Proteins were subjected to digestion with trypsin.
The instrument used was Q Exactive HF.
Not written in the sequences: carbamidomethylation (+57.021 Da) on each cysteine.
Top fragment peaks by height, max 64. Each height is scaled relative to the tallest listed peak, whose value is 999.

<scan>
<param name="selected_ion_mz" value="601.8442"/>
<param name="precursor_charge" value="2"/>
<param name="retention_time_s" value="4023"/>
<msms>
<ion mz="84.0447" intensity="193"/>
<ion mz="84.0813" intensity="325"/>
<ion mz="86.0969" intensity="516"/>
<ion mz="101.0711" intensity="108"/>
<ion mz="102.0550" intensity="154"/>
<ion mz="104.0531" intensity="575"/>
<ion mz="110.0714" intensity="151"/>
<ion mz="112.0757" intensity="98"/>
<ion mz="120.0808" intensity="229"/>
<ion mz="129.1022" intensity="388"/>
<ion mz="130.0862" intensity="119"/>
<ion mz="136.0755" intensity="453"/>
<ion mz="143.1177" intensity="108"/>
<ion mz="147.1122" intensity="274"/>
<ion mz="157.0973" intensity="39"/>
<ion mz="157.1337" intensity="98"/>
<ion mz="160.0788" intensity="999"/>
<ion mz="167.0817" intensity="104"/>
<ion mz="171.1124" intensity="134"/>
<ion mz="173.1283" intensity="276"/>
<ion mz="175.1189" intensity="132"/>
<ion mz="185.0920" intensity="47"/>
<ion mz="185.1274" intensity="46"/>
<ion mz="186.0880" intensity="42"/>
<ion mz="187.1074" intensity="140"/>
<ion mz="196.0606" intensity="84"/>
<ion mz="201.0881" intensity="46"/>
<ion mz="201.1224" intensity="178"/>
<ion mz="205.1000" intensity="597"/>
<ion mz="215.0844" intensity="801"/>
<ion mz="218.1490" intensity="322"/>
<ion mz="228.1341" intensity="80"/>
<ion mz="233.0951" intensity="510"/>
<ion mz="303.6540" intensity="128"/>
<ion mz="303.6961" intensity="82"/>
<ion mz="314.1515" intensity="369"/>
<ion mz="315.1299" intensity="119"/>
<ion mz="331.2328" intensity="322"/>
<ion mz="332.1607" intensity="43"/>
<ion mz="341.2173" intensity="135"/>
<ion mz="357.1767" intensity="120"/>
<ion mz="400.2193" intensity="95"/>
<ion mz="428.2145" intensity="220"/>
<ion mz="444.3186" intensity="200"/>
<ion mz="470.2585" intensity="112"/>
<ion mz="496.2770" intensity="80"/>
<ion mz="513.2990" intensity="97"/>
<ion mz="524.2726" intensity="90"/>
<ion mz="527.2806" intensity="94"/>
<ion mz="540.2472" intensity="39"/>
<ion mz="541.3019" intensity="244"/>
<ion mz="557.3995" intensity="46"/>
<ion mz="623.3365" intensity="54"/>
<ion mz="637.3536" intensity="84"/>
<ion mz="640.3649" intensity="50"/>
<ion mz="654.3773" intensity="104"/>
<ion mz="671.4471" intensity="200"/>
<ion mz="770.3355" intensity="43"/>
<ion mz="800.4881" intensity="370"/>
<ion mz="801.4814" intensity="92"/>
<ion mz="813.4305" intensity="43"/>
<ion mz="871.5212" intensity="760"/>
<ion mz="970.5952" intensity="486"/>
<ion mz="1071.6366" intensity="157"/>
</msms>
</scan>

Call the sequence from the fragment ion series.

In neutral form, the 2+ precursor at m/z 601.8442 has a mass of 1201.674 Da.

With water plus a proton (19.018) as the starting point, the y ladder from the C-terminus reads:
y1 147.1122: +128.0944 = K
y2 218.1490: +71.0368 = A
y3 331.2328: +113.0838 = L/I
y4 444.3186: +113.0858 = L/I
y5 557.3995: +113.0809 = L/I
y6 671.4471: +114.0476 = N
y7 800.4881: +129.0410 = E
y8 871.5212: +71.0331 = A
y9 970.5952: +99.0740 = V
y10 1071.6366: +101.0414 = T
The gap from the last y ion to the whole peptide (MH+) is 131.04, which corresponds to M

Reading from the N-terminal end, the b series starts at a proton (1.007):
b2 233.0951: +232.0878 = a mass that would fit M + T
b3 332.1607: +99.0656 = V

Assigned peptide MTVAENLLIAK, theoretical mass 1201.674 Da. The ladders do not distinguish L from I.

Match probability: 99%
Peak identities:
84.0447: immonium E-H2O
84.0813: immonium K-NH3
86.0969: immonium L/I
102.0550: immonium E
104.0531: immonium M
129.1022: y1-H2O+
130.0862: y1-NH3+
143.1177: int. VA-CO
147.1122: y1+
157.1337: int. IA-CO
171.1124: int. VA
185.1274: int. IA
201.0881: int. AE
201.1224: y2-NH3+
205.1000: a2+
215.0844: b2-H2O+
218.1490: y2+
228.1341: int. NL
233.0951: b2+
314.1515: b3-H2O+
315.1299: int. AEN
331.2328: y3+
332.1607: b3+
341.2173: int. NLL
357.1767: int. ENL
428.2145: int. AENL
444.3186: y4+
470.2585: int. ENLL
557.3995: y5+
671.4471: y6+
800.4881: y7+
871.5212: y8+
970.5952: y9+
1071.6366: y10+